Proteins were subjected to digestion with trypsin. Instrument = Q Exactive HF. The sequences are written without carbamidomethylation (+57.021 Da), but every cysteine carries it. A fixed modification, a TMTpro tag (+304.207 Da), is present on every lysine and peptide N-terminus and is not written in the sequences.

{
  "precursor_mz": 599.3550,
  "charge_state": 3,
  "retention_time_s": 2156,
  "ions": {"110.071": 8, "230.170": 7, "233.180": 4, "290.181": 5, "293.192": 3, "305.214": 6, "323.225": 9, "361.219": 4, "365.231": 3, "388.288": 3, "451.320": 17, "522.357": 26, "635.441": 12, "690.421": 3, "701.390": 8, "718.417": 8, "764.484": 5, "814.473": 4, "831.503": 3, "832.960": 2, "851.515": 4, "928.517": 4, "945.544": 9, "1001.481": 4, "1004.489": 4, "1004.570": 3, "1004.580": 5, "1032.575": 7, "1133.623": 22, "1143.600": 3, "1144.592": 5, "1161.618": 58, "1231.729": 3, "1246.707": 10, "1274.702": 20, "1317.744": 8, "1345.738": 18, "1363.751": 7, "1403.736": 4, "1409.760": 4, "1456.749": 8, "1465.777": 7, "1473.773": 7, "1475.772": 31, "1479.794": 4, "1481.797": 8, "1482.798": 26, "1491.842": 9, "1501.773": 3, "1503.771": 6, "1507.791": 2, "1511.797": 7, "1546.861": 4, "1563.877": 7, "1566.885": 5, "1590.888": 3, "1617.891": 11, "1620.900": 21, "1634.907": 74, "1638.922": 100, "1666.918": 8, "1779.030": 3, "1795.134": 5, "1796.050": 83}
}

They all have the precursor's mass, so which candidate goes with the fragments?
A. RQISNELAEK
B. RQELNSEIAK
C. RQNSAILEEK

Choose B, RQELNSEIAK. Matching b and y ions: 4 for A, 12 for B and 2 for C.

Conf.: 99%
What each peak is: 1796.050 = precursor+ | 1161.618 = b7+ | 522.357 = y2+ | 1133.623 = a7+ | 1274.702 = b8+ | 1345.738 = b9+ | 451.320 = y1+ | 635.441 = y3+ | 1246.707 = a8+ | 945.544 = b5+ | 701.390 = b3-NH3+ | 1317.744 = y9-H2O+ | 718.417 = b3+ | 1032.575 = b6+ | 305.214 = intact tag | 764.484 = y4+ | 1144.592 = b7-NH3+ | 1004.580 = a6+ | 851.515 = y5+ | 814.473 = b4-NH3+ | 928.517 = b5-NH3+ | 690.421 = a3+ | 831.503 = b4+ | 1143.600 = b7-H2O+